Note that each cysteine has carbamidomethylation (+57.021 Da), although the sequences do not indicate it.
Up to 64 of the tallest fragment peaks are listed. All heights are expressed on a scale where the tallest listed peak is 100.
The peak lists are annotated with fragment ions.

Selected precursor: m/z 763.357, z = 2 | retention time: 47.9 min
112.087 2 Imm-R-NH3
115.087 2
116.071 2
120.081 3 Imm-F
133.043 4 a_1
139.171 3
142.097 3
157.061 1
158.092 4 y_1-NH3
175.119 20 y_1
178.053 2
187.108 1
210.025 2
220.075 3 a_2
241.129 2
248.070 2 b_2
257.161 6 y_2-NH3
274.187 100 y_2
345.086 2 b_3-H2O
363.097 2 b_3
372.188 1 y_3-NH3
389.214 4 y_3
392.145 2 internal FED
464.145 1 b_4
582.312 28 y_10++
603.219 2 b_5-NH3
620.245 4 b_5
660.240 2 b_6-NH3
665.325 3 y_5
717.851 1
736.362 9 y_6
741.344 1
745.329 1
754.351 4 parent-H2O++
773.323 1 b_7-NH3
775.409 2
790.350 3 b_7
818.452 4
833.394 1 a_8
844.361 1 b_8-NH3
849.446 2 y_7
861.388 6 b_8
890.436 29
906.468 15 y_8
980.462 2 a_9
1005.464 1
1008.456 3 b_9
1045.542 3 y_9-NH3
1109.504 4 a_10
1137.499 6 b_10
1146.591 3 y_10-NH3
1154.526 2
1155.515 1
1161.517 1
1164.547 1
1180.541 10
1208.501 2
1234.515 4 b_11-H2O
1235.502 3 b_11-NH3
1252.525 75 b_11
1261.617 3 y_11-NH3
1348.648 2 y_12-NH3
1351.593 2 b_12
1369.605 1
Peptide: CSDTRGIAFEDVR
ID confidence: very strong, 99%
Calculated mass: 1524.6991 Da | Bonds covered: 11 of 12 | Protein: Medium-chain specific acyl-CoA dehydrogenase, mitochondrial (Acadm, P45952) | Protein positions: 244-256 | Species: Mus musculus | Precursor neutral mass: 1524.699 Da | Order not fixed by the main ion series: C1-S2

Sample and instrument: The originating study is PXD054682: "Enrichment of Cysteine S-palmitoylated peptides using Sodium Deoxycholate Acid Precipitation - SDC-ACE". The study's record names Acyrthosiphon pisum and Mus musculus. The study introduces SDC-ACE, an enrichment method for S-palmitoylated peptides based on their co-precipitation with sodium deoxycholate under acidic conditions. It is applied to mouse brain, to six mouse tissues compared by TMTpro labelling, and to brains of diabetic db/db mice versus wild type. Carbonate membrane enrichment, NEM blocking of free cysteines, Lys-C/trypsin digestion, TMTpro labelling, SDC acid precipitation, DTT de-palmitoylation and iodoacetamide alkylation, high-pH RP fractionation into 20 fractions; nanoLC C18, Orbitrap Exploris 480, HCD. The sample: material: tissue membrane protein fraction (pooled TMT mix of six tissues); tmt channels: kidney, heart, brain, liver, brown adipose tissue, white adipose tissue (2 replicates each), tissue mixture; extract: SDC-ACE enriched de-palmitoylated peptides; method: TMTpro labelling, high pH RP fractionation, Orbitrap Exploris 480, HCD; fraction: high pH fraction 01. Enzymatic digestion was performed using trypsin. Fragmentation used: HCD.